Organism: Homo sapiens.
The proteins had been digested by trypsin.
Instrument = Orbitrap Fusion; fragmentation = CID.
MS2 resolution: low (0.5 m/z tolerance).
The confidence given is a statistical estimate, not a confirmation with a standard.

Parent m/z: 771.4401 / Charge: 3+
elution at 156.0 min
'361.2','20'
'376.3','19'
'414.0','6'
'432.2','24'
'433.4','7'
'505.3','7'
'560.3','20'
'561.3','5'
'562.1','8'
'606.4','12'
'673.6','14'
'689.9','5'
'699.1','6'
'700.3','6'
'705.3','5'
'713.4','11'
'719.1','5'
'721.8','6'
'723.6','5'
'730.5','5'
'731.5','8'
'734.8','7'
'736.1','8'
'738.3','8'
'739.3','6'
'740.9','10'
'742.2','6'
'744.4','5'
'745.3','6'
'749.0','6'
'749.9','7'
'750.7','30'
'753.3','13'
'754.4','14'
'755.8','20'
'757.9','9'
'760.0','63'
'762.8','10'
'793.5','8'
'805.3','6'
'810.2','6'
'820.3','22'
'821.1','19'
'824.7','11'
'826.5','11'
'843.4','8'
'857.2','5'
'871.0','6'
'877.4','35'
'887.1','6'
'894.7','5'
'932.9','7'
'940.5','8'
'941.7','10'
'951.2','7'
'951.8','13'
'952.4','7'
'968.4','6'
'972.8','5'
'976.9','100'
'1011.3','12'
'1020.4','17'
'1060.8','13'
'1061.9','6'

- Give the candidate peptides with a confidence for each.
  (+229.16)-GVDLVLNSLAEEK(+42.01)LQASVR, secure, 99%

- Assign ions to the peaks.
  b16^2+ (976.9), b14^2+ (877.4), y4 (432.2), b13^2+ (820.3), y5 (560.3), y3 (361.2), b17^2+ (1020.4), b10^2+ (606.4), b6 (826.5), b5 (713.4), y7 (843.4), b7 (940.5), y4 isotope (433.4), y5 isotope (561.3)

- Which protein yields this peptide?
  Fatty acid synthase (FASN, P49327), residues 1740 to 1758.

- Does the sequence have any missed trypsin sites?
  None were missed.

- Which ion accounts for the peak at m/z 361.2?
  m/z 361.2, ion y3, the last 3 residues (SVR), charge 1+.

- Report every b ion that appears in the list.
  b5, b6, b7, b10, b13, b14, b16 and b17.